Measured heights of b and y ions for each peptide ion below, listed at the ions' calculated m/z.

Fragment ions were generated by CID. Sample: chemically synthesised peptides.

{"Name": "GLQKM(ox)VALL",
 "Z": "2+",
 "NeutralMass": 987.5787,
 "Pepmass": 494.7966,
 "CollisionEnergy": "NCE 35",
 "data": {"245.186": [13, "y_2"], "299.171": [1, "b_3"], "316.223": [4, "y_3"], "372.707": [12, "b_7²⁺"], "409.744": [9, "y_7²⁺"], "415.292": [13, "y_4"], "429.249": [100, "b_8²⁺"], "466.286": [4, "y_8²⁺"], "673.370": [10, "b_6"], "690.422": [3, "y_6"], "744.407": [28, "b_7"], "818.480": [2, "y_7"], "857.491": [16, "b_8"]}}

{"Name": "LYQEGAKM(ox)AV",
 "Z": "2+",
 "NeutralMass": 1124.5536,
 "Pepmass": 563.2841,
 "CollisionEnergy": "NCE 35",
 "data": {"189.123": [4, "y_2"], "277.155": [12, "b_2"], "336.159": [6, "y_3"], "405.213": [11, "b_3"], "425.210": [20, "y_8²⁺"], "464.254": [20, "y_4"], "469.226": [31, "b_8²⁺"], "504.745": [100, "b_9²⁺"], "506.742": [11, "y_9²⁺"], "534.256": [14, "b_4"], "535.291": [10, "y_5"], "591.277": [3, "b_5"], "592.312": [26, "y_6"], "662.314": [16, "b_6"], "721.355": [21, "y_7"], "790.409": [9, "b_7"], "849.413": [19, "y_8"], "937.445": [11, "b_8"], "1008.482": [10, "b_9"], "1012.477": [1, "y_9"]}}

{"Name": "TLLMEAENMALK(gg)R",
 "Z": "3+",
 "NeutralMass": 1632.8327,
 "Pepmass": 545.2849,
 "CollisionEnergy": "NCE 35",
 "data": {"215.139": [8, "b_2"], "328.223": [3, "b_3"], "417.257": [2, "y_2"], "523.774": [2, "y_8²⁺"], "530.341": [3, "y_3"], "588.306": [6, "b_5"], "601.378": [3, "y_4"], "653.816": [13, "y_10²⁺"], "710.358": [100, "y_11²⁺"], "902.429": [1, "b_8"]}}

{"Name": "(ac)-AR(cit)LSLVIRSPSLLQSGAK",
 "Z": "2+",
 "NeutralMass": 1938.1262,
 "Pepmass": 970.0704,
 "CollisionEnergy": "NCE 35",
 "data": {"275.171": [2, "y_3"], "362.203": [14, "y_4"], "384.224": [16, "b_3"], "471.256": [6, "b_4"], "490.262": [8, "y_5"], "494.277": [2, "y_10²⁺"], "568.843": [3, "b_10²⁺"], "572.328": [7, "y_11²⁺"], "584.340": [9, "b_5"], "603.346": [20, "y_6"], "612.359": [4, "b_11²⁺"], "628.870": [3, "y_12²⁺"], "678.404": [8, "y_13²⁺"], "683.409": [18, "b_6"], "716.430": [11, "y_7"], "725.443": [6, "b_13²⁺"], "734.946": [9, "y_14²⁺"], "778.462": [17, "y_15²⁺"], "789.472": [5, "b_14²⁺"], "796.493": [12, "b_7"], "803.462": [8, "y_8"], "832.988": [7, "b_15²⁺"], "835.004": [57, "y_16²⁺"], "861.499": [8, "b_16²⁺"], "897.018": [5, "b_17²⁺"], "900.515": [38, "y_9"], "913.547": [27, "y_17²⁺"], "952.594": [100, "b_8"], "987.547": [31, "y_10"], "1039.626": [35, "b_9"], "1136.679": [3, "b_10"], "1143.648": [52, "y_11"], "1223.711": [11, "b_11"], "1256.732": [46, "y_12"], "1336.795": [37, "b_12"], "1355.801": [28, "y_13"], "1449.879": [49, "b_13"], "1468.885": [8, "y_14"], "1555.917": [21, "y_15"], "1577.937": [32, "b_14"], "1664.969": [9, "b_15"], "1669.001": [7, "y_16"], "1721.991": [11, "b_16"], "1793.028": [8, "b_17"]}}

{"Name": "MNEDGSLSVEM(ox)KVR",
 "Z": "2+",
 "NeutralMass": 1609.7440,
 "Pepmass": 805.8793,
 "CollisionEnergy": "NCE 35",
 "data": {"246.091": [6, "b_2"], "274.187": [6, "y_2"], "375.133": [6, "b_3"], "402.282": [6, "y_3"], "432.734": [6, "y_7²⁺"], "490.160": [22, "b_4"], "547.182": [6, "b_5"], "549.318": [28, "y_4"], "561.303": [61, "y_10²⁺"], "618.816": [28, "y_11²⁺"], "634.214": [11, "b_6"], "678.360": [44, "y_5"], "683.338": [56, "y_12²⁺"], "740.359": [39, "y_13²⁺"], "747.298": [11, "b_7"], "777.429": [44, "y_6"], "864.461": [100, "y_7"], "977.545": [33, "y_8"], "1062.441": [6, "b_10"], "1064.577": [22, "y_9"], "1121.598": [72, "y_10"], "1236.625": [17, "y_11"], "1365.668": [11, "y_12"], "1436.640": [17, "b_13"]}}

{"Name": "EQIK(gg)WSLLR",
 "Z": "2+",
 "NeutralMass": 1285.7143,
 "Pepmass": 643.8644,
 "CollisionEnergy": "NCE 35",
 "data": {"258.108": [6, "b_2"], "288.203": [20, "y_2"], "371.193": [3, "b_3"], "401.287": [19, "y_3"], "458.772": [18, "y_6²⁺"], "488.319": [77, "y_4"], "515.314": [31, "y_7²⁺"], "579.343": [4, "y_8²⁺"], "613.330": [7, "b_4"], "674.398": [100, "y_5"], "799.410": [6, "b_5"], "886.442": [3, "b_6"], "916.536": [37, "y_6"], "999.526": [4, "b_7"], "1029.620": [17, "y_7"], "1112.610": [9, "b_8"]}}

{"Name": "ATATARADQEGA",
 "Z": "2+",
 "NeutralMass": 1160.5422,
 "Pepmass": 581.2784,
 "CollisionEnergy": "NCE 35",
 "data": {"244.129": [2, "b_3"], "276.119": [6, "y_3"], "345.177": [1, "b_4"], "373.675": [1, "y_7²⁺"], "379.693": [3, "b_8²⁺"], "404.178": [6, "y_4"], "416.214": [3, "b_5"], "443.723": [6, "b_9²⁺"], "495.236": [7, "y_10²⁺"], "508.244": [54, "b_10²⁺"], "519.205": [16, "y_5"], "536.755": [58, "b_11²⁺"], "545.760": [6, "y_11²⁺"], "572.315": [100, "b_6"], "590.242": [3, "y_6"], "643.352": [12, "b_7"], "746.343": [14, "y_7"], "758.379": [17, "b_8"], "817.380": [10, "y_8"], "886.438": [28, "b_9"], "918.428": [5, "y_9"], "989.465": [2, "y_10"], "1015.480": [11, "b_10"]}}